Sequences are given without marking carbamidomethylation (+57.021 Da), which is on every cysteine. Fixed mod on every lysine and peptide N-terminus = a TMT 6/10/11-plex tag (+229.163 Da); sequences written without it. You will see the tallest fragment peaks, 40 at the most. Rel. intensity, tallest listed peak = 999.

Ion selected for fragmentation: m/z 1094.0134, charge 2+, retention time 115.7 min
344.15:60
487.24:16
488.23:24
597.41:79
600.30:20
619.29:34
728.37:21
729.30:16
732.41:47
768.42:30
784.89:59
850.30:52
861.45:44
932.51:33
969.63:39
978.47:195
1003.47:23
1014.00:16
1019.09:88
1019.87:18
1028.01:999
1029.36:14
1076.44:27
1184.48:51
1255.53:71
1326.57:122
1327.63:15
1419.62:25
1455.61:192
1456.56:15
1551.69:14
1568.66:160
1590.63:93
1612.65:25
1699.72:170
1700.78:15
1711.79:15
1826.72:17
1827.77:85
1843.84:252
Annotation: {"344.15": "b1", "488.23": "y4", "597.41": "b4", "619.29": "y5", "732.41": "y6", "768.42": "b6", "861.45": "y7", "932.51": "y8", "1003.47": "y9", "1028.01": "b18(2+)", "1184.48": "b10", "1255.53": "b11", "1326.57": "b12", "1327.63": "b12 isotope", "1419.62": "y13", "1455.61": "b13", "1456.56": "b13 isotope", "1551.69": "b14-NH3", "1568.66": "b14", "1590.63": "y15", "1699.72": "b15", "1700.78": "b15 isotope", "1826.72": "y18-NH3", "1827.77": "b16", "1843.84": "y18"}
Match: NPGVGNGDDEAAELMQQVN
Confidence in the match: secure, 99%
Modified residues: only the fixed ones; Molecular formula: C86[13C]4H144N25[15N]O35S; Monoisotopic mass: 2186.0113 Da; Precursor mass error: +0.4 ppm; Cleavages seen: 11 of 18; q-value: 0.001; Source protein: Microtubule-associated protein RP/EB family member 1 (MAPRE1, Q15691); Observed mass: 2186.012 Da; Order not shown by the fragments: P2-V4, G5-N6, G7-E10, Q17-V18

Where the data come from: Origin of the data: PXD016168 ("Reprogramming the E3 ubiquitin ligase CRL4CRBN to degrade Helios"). The material is from Homo sapiens. The digesting enzyme was trypsin. MS instrument: Orbitrap Fusion Lumos | fragmentation: CID. Fragment tolerance: 0.5 m/z.